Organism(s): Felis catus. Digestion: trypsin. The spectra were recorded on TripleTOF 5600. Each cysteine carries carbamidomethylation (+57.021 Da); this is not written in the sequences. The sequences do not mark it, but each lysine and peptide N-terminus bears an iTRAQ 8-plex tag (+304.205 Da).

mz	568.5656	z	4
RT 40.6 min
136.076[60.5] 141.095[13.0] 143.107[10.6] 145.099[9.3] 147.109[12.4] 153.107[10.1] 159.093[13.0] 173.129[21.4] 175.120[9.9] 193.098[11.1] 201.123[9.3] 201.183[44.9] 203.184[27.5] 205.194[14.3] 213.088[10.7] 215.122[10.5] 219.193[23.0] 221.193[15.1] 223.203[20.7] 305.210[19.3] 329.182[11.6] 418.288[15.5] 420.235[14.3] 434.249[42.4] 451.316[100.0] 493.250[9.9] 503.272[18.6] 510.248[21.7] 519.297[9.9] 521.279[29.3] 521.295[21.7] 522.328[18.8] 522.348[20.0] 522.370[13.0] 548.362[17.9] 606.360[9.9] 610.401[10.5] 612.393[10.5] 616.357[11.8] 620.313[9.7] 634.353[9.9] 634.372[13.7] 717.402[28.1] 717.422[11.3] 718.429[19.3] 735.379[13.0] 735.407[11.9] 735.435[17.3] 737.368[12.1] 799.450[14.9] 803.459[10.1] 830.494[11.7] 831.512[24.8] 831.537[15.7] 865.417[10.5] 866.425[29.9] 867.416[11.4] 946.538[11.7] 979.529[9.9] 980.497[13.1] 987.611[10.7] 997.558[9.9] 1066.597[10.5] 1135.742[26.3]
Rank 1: ESITVYSLQFGGYAK
Confidence: 0.99
PTMs: only the fixed ones; Monoisotopic mass: 2270.2408 Da; Precursor error: -3.3 ppm; From protein: Heme-binding protein 1 (HEBP1, A0ABI7ZAW6); Location: 202-216; Organism: Felis catus; Order not shown by the fragments: V5-Y6, S7-Q9, G11-Y13
Peak annotations:
imm. Y 136.076
whole tag 305.210
int SLQ 329.182
b1 434.249
y1 451.316
b2-H2O 503.272
b2 521.295
y2 522.348
b3-H2O 616.357
b3 634.372
b4-H2O 717.402
b4 735.407
y5 799.450
y6 946.538
b6-H2O 979.529
b6 997.558